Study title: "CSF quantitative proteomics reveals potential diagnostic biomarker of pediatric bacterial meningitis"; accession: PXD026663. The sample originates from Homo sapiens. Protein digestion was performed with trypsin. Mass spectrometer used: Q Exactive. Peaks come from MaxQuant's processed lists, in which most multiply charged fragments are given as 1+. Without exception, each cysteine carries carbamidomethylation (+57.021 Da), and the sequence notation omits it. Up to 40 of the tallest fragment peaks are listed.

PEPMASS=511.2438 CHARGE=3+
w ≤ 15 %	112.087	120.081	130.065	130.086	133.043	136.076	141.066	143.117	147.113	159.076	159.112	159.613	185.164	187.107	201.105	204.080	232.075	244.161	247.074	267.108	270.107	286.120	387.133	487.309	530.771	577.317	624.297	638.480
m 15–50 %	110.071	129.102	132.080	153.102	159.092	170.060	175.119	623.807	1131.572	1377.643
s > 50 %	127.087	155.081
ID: GPMDASVEEEGVRR - very likely
PTMs: none; Chemical formula: C61H102N20O24S; Calculated mass: 1530.7097 Da; Explained intensity: 52%; Backbone bonds with an ion: 6 of 13; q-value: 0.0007; Precursor neutral mass: 1530.710 Da
Peak annotations:
- 175.119: y1
- 487.309: y4
- 244.161: y4^2
- 530.771: y9^2
- 1131.572: y10
- 623.807: y11^2
- 1377.643: y12
- 155.081: b2
- 286.120: b3
- 127.087: a2
- 141.066: internal AS-18
- 159.076: internal AS
- 159.112: internal SV-28
- 187.107: internal SV
- 247.074: internal MD
- 112.087: imm. R-17